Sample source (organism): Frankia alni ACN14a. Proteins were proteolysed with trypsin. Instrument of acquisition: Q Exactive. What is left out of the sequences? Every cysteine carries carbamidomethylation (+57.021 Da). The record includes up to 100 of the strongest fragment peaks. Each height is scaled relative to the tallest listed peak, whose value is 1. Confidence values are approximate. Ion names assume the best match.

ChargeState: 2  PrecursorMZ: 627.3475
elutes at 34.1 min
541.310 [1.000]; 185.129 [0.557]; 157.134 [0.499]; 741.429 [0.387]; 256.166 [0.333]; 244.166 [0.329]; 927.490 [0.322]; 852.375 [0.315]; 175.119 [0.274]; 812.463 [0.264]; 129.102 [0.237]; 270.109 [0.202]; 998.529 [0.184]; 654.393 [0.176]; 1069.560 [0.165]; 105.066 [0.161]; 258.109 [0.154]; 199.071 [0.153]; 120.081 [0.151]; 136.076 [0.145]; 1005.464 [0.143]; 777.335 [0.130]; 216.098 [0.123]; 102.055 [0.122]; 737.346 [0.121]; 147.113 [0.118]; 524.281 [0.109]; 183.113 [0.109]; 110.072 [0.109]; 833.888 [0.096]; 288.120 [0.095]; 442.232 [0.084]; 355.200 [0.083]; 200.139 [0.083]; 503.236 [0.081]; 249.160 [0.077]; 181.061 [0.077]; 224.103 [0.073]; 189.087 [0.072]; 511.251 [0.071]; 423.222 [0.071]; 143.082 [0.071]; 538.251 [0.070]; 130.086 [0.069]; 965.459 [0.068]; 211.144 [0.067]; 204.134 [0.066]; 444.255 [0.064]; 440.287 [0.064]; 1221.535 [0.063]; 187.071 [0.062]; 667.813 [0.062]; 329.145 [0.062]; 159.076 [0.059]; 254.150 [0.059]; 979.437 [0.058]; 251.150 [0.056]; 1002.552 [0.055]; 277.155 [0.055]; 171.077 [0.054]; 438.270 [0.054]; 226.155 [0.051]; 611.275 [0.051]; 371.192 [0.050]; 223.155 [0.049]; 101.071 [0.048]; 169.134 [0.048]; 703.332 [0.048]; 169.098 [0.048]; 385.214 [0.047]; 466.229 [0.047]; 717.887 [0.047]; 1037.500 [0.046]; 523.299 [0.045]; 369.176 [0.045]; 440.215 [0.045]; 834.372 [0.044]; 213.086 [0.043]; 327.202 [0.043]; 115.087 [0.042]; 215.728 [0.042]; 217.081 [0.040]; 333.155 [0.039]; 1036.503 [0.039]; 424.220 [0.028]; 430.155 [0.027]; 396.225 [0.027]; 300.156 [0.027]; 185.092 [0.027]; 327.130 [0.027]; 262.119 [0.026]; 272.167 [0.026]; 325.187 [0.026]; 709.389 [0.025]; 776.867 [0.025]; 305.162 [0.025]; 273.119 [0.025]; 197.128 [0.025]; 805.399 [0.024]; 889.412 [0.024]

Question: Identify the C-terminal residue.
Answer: The residue is arginine (R).

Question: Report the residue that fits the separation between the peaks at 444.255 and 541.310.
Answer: The match is proline (P): gap 97.055, residue mass 97.053.

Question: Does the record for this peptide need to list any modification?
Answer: No, nothing to report.

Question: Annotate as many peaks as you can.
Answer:
m/z 175.119: y1+ +R
m/z 444.255: y4+ +PAT
m/z 541.310: y5+ +P
m/z 654.393: y6+ +L
m/z 741.429: y7+ +S
m/z 812.463: y8+ +A
m/z 927.490: y9+ +D
m/z 998.529: y10+ +A
m/z 1069.560: y11+ +A
m/z 185.129: b2+ +AL
m/z 256.166: b3+ +A
m/z 327.202: b4+ +A
m/z 442.232: b5+ +D
m/z 523.299: y5-H2O+
m/z 524.281: y5-NH3+
m/z 424.220: b5-H2O+
m/z 157.134: a2+
m/z 115.087: internal AA-CO
m/z 143.082: internal AA
m/z 159.076: internal AS
m/z 169.098: internal PA
m/z 187.071: internal AD
m/z 211.144: internal LP
m/z 258.109: internal AAD
m/z 329.145: internal AADA
m/z 371.192: internal LAAD

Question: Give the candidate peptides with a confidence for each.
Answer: ALAADASLPPATR (99%)

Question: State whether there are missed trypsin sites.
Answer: Count: 0.

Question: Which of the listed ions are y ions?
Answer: y1, y4, y5, y6, y7, y8, y9, y10 and y11.